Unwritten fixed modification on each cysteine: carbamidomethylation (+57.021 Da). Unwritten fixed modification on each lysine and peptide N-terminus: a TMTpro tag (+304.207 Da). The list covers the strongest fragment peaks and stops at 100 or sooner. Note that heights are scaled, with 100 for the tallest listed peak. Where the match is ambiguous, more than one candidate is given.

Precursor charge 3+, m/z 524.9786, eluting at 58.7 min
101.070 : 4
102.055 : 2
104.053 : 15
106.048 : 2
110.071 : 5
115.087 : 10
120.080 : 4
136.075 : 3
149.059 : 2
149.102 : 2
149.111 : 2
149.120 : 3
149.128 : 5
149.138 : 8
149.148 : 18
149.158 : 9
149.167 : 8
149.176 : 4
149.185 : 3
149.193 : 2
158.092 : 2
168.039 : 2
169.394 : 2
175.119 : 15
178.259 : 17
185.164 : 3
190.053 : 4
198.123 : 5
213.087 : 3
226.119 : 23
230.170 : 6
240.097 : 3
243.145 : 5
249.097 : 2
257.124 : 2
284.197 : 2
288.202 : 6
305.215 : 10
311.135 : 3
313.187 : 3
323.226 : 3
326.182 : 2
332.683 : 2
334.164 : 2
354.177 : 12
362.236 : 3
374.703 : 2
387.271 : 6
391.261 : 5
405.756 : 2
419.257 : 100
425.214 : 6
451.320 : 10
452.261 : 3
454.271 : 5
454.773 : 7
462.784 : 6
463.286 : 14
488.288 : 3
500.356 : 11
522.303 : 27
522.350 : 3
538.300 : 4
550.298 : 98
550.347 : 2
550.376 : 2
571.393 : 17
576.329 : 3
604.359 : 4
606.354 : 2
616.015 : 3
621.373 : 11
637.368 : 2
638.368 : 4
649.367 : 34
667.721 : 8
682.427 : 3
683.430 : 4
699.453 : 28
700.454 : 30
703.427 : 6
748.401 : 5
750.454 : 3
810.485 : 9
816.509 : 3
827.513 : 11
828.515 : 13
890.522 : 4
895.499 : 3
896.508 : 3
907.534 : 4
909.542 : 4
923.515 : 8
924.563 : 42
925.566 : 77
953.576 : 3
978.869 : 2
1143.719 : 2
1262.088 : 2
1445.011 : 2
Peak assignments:
- y1 +R, 175.12
- y2 +I, 288.20
- y3 +V, 387.27
- y4 +L, 500.36
- y5 +A, 571.39
- y6 +Q, 699.45
- y7 +Q, 827.51
- y8 +P, 924.56
- y8^2+, 462.78
- b1 +N, 419.26
- b2 +M, 550.30
- b3 +V, 649.37
- y1-NH3, 158.09
- y6-NH3, 682.43
- y7-NH3, 810.49
- y8-NH3, 907.53
- y8-NH3^2+, 454.27
- a1, 391.26
- a2, 522.30
- a3, 621.37
- internal PQ-CO, 198.12
- internal PQ, 226.12
- internal QQ, 257.12
- internal ALV, 284.20
- internal QAL, 313.19
- internal PQQ, 354.18
- internal PQQA, 425.21
- internal PQQAL, 538.30
- internal PQQALV, 637.37
- immonium Q, 101.07
- immonium M, 104.05
- cleaved tag, 305.22
Matches:
  NMVPQQALVIR (confident, 99%)
Error: -0.2 ppm | Share of listed intensity explained: 57% | Cleavages seen: 10 of 10 | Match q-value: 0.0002

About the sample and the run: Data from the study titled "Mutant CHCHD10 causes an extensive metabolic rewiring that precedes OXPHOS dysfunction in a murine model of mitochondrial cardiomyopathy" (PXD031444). Species: Mus musculus. Recorded for this sample: material: heart. Proteolytic enzyme: trypsin. Acquisition: HCD on Orbitrap Fusion Lumos.